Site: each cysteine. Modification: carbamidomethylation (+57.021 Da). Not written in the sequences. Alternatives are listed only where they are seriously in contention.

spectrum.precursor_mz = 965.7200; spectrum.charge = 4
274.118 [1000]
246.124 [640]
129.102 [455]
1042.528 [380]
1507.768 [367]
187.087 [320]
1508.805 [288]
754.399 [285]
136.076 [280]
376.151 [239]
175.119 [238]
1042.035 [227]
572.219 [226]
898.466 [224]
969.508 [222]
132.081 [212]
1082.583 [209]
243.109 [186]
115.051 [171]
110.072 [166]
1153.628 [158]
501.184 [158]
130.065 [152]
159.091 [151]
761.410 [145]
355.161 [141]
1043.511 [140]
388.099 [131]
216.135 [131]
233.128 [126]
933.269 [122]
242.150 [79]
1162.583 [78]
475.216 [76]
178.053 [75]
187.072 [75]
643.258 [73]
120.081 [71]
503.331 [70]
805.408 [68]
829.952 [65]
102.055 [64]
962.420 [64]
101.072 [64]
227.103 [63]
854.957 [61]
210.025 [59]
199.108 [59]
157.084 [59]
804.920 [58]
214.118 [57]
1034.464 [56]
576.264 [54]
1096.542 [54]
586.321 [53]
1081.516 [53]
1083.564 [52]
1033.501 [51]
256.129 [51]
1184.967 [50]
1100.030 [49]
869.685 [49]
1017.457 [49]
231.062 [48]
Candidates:
1. SWVNQMESQTGEASKLPYDVTPEQALAHEEVKTR isolated at M+1: 70%
2. SWVN[Deamidated]QMESQTGEASKLPYDVTPEQALAHEEVKTR: 10%
Marked peaks, assuming the first: 274.118 b2, 246.124 a2, 1042.528 y18 2+ M+1, 1507.768 y13, 754.399 y13 2+, 136.076 immonium Y, 376.151 internal PYD, 175.119 y1, 1042.035 y18 2+, 898.466 y7, 969.508 y8, 1082.583 y9, 243.109 internal NQ, 110.072 immonium H, 1153.628 y10, 159.091 immonium W, 761.410 y6, 355.161 internal PEQ, 216.135 internal SK, 475.216 internal PYDV, 187.072 internal GE, 503.331 y4, 102.055 immonium E, 962.420 b8, 101.072 immonium Q, 227.103 internal PE, 199.108 internal TP, 804.920 y14 2+, 214.118 internal VN, 576.264 internal PYDVT, 1033.501 b28 3+

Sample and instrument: Sample from Homo sapiens. Experimental condition: material: peripheral blood mononuclear cells; treatment: inflammatory stimulation plus dexamethasone; extract: cytoplasmic proteins. Protease for the digest: trypsin. Peptides were fragmented with HCD.